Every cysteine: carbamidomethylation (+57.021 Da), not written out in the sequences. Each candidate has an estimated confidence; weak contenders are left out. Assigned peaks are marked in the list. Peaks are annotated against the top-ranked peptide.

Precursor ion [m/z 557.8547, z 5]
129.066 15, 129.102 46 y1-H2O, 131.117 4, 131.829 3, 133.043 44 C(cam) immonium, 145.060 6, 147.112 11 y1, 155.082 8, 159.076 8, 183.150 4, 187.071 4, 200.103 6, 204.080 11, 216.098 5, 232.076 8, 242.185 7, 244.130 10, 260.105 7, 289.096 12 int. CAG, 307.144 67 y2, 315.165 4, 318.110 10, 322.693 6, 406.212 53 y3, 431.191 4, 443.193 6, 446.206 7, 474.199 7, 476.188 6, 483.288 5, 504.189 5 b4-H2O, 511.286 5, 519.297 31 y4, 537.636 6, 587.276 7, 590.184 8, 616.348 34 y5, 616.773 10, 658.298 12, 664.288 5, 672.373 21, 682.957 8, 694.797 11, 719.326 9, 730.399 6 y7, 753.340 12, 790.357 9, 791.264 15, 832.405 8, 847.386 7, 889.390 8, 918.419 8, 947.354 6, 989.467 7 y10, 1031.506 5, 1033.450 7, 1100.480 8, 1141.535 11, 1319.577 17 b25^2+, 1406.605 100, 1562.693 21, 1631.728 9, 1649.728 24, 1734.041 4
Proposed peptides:
1. TM(ox)LCAGDARGQKDSCQGDSGGPLVCK at M+1 (prob. 0.85)
Chemical formula: C108H182N36O42S4
Backbone bonds with an ion: 7 of 25
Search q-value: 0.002
Measured neutral mass: 2784.237 Da (M+1 peak)
Residues whose order the peaks leave open: T1-Q16, G17-S19

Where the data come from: Sample details: material: chymotrypsinogen protein. The proteins underwent trypsin digestion. Fragment ions were generated by HCD.